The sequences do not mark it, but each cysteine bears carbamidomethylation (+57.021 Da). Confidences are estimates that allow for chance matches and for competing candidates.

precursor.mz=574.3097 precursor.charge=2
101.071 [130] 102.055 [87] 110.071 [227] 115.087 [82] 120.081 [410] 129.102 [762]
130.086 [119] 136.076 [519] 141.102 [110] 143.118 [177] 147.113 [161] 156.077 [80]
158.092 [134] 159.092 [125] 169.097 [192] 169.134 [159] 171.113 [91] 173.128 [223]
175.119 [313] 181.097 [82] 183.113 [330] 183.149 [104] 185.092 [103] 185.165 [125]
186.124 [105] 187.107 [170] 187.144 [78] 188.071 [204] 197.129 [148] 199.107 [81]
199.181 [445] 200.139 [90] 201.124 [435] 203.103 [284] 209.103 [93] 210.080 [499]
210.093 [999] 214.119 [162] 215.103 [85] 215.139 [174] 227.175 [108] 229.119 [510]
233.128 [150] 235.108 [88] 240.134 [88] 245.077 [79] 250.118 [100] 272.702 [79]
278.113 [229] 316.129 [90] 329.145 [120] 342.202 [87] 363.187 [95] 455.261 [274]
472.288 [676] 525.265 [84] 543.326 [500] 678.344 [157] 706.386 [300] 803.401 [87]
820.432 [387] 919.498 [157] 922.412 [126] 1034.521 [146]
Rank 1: IDVNYAPSIR, high, 99%
Mass error: +1.3 ppm
Residues whose order the peaks leave open: P7-I9
Peak assignments:
101.071 [130](unknown) 102.055 [87](unknown) 110.071 [227](unknown) 115.087 [82](unknown) 120.081 [410](unknown) 129.102 [762](unknown)
130.086 [119](unknown) 136.076 [519](imm(Y)) 141.102 [110](unknown) 143.118 [177](unknown) 147.113 [161](unknown) 156.077 [80](unknown)
158.092 [134](y1-17) 159.092 [125](unknown) 169.097 [192](unknown) 169.134 [159](unknown) 171.113 [91](unknown) 173.128 [223](unknown)
175.119 [313](y1) 181.097 [82](unknown) 183.113 [330](unknown) 183.149 [104](unknown) 185.092 [103](unknown) 185.165 [125](unknown)
186.124 [105](unknown) 187.107 [170](unknown) 187.144 [78](unknown) 188.071 [204](unknown) 197.129 [148](unknown) 199.107 [81](unknown)
199.181 [445](unknown) 200.139 [90](unknown) 201.124 [435](a2) 203.103 [284](unknown) 209.103 [93](unknown) 210.080 [499](unknown)
210.093 [999](unknown) 214.119 [162](unknown) 215.103 [85](unknown) 215.139 [174](unknown) 227.175 [108](unknown) 229.119 [510](b2)
233.128 [150](unknown) 235.108 [88](unknown) 240.134 [88](unknown) 245.077 [79](unknown) 250.118 [100](unknown) 272.702 [79](unknown)
278.113 [229](unknown) 316.129 [90](unknown) 329.145 [120](internal DVN) 342.202 [87](unknown) 363.187 [95](unknown) 455.261 [274](y4-17)
472.288 [676](y4) 525.265 [84](unknown) 543.326 [500](y5) 678.344 [157](unknown) 706.386 [300](y6) 803.401 [87](y7-17)
820.432 [387](y7) 919.498 [157](y8) 922.412 [126](unknown) 1034.521 [146](y9)

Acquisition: The sample originates from Macrostomum lignano. The sample: strain: DV1. enzyme=trypsin. The instrument in this experiment was Q Exactive; ions were fragmented by HCD.